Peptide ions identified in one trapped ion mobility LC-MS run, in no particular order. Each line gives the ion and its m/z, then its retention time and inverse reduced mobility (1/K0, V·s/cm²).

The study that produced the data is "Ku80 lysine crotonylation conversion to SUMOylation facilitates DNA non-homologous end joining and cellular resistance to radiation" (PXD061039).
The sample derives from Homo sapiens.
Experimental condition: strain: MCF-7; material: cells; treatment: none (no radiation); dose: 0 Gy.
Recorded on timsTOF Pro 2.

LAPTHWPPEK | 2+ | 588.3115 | 15.1 min | 0.932
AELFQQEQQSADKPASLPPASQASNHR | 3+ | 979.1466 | 23.2 min | 1.050
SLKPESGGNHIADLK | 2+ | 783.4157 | 8.8 min | 1.051
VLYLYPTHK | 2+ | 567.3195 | 20.1 min | 0.902
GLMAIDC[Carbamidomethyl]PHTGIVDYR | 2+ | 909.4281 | 41.3 min | 1.154
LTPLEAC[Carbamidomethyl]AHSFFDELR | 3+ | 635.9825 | 68.2 min | 0.839
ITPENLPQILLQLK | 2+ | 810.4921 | 80.2 min | 1.078
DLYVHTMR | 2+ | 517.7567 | 13.1 min | 0.878
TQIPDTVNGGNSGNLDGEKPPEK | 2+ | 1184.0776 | 19.6 min | 1.234
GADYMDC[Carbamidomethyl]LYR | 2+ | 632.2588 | 33.5 min | 0.934
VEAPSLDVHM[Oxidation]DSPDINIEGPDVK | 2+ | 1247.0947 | 47.8 min | 1.333
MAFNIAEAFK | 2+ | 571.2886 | 57.3 min | 0.876
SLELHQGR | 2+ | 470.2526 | 0.9 min | 0.836
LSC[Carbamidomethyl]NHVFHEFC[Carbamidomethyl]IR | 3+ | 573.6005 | 26.5 min | 0.878
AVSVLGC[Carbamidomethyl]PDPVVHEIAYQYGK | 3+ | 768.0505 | 53.4 min | 0.932
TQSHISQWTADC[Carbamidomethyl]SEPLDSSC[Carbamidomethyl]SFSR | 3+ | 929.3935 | 35.6 min | 0.980